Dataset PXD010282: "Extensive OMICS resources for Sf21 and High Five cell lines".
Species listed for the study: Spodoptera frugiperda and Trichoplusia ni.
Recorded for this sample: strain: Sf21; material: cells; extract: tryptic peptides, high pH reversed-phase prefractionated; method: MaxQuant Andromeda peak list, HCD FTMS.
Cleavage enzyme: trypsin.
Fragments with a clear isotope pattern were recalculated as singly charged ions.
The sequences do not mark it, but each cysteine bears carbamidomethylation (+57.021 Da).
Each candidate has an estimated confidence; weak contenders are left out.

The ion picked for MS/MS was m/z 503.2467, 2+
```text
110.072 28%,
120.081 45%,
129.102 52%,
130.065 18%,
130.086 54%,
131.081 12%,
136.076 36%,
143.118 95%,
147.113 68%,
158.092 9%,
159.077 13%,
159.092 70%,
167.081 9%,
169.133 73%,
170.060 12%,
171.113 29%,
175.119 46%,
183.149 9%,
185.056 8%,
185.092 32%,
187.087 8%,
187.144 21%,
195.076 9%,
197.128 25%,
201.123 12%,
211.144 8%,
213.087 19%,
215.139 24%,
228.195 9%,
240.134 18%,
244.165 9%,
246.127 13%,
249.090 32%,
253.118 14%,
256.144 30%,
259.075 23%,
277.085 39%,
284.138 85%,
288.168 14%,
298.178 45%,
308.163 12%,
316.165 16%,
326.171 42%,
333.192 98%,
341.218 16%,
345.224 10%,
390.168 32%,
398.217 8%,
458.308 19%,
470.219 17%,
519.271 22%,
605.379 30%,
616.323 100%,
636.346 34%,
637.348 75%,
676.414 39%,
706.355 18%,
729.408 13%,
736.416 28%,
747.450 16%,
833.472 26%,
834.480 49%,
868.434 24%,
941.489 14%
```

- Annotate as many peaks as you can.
  147.113 y1 | 333.192 y2 | 519.271 y3 | 616.323 y4 | 729.408 y5 | 277.085 b2 | 390.168 b3 | 129.102 y1-18 | 130.086 y1-17 | 316.165 y2-17 | 213.087 b2-64 | 259.075 b2-18 | 326.171 b3-64 | 249.090 a2 | 470.219 internal PWW | 159.092 imm W

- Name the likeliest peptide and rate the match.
  - M[+15.9949]ELPWWK	99%